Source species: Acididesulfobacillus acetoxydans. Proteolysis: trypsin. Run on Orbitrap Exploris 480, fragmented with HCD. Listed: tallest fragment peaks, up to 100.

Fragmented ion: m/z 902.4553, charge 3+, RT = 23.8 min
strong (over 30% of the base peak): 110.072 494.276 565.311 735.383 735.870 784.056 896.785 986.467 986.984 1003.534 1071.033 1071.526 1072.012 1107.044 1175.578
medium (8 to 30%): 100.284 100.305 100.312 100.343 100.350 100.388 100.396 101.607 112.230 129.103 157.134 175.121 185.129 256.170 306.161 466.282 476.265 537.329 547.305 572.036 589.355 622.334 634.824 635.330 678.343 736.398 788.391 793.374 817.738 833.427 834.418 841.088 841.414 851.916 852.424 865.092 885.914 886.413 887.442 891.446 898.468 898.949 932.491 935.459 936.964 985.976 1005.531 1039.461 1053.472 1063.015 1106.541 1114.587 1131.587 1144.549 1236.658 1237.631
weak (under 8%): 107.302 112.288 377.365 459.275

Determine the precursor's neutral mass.
Taking the proton mass 1.00728 off the m/z and then multiplying by 3 gives 2704.344 Da.

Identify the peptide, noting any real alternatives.
IAATHAGITVGEDGGSHQAVEDVAIMR - 99%

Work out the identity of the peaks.
175.121 y1, 306.161 y2, 589.355 y5, 833.427 y7, 932.491 y8, 1003.534 y9, 1131.587 y10, 634.824 y11^2+, 678.343 y12^2+, 885.914 y17^2+, 935.459 y18^2+, 985.976 y19^2+, 1071.033 y21^2+, 1106.541 y22^2+, 185.129 b2, 256.170 b3, 494.276 b5, 565.311 b6, 622.334 b7, 851.916 b18^2+, 887.442 b19^2+, 936.964 b20^2+, 476.265 b5-H2O, 547.305 b6-H2O, 459.275 b10-H2O^2+, 157.134 a2, 466.282 a5, 896.785 parent-NH3^3+, 110.072 H immonium, 635.330 y11^2+ 13C, 852.424 b18^2+ 13C, 886.413 y17^2+ 13C

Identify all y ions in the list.
y1, y2, y5, y7, y8, y9, y10, y11, y12, y17, y18, y19, y21 and y22.

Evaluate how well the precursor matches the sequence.
That is an error of +7.5 ppm, since the calculated m/z is 902.4486.

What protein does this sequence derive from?
Transketolase C-terminal/Pyruvate-ferredoxin oxidoreductase domain II (DEACI_0330, A0A8S0VVK4), residues 103 to 129.

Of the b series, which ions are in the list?
b2, b3, b5, b6, b7, b18, b19 and b20.